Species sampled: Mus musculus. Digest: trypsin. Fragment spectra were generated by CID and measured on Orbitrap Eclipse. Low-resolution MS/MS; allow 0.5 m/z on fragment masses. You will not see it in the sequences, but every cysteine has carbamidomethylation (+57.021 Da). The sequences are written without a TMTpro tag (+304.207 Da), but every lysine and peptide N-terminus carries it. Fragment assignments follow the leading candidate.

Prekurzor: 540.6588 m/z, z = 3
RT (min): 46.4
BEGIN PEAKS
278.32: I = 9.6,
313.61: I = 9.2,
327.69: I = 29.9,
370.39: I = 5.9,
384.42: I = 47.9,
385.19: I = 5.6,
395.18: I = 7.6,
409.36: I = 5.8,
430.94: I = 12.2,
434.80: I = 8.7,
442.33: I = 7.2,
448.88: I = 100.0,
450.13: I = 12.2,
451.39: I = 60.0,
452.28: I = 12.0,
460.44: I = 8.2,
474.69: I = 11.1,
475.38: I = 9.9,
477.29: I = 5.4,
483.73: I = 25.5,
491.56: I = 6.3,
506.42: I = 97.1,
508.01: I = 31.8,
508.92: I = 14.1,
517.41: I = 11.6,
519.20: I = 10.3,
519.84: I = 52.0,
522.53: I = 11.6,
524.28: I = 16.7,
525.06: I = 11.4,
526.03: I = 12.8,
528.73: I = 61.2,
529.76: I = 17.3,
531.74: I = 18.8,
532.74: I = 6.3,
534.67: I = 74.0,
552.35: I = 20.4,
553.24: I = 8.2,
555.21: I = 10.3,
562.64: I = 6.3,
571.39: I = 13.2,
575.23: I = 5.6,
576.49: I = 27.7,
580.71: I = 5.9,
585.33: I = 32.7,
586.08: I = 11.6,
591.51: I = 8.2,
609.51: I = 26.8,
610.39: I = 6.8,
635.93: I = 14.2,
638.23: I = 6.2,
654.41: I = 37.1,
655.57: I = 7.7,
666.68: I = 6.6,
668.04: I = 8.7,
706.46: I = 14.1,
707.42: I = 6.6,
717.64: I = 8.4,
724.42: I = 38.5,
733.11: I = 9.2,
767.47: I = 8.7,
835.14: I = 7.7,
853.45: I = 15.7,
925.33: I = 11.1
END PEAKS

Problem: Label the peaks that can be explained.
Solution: 451.39 [y1], 552.35 [y2], 609.51 [y3], 724.42 [y4], 853.45 [y5], 483.73 [y6^2+], 442.33 [b1], 278.32 [b2^2+], 654.41 [b3], 327.69 [b3^2+], 767.47 [b4], 384.42 [b4^2+], 448.88 [b5^2+], 506.42 [b6^2+], 585.33 [b8^2+], 526.03 [b7-H2O^2+], 576.49 [b8-H2O^2+], 452.28 [y1 M+1], 553.24 [y2 M+1], 610.39 [y3 M+1], 655.57 [b3 M+1]

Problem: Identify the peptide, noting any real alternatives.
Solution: HIVLEDGTK
Est. probability: 99%
Not ruled out: -

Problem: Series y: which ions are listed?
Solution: y1, y2, y3, y4, y5 and y6.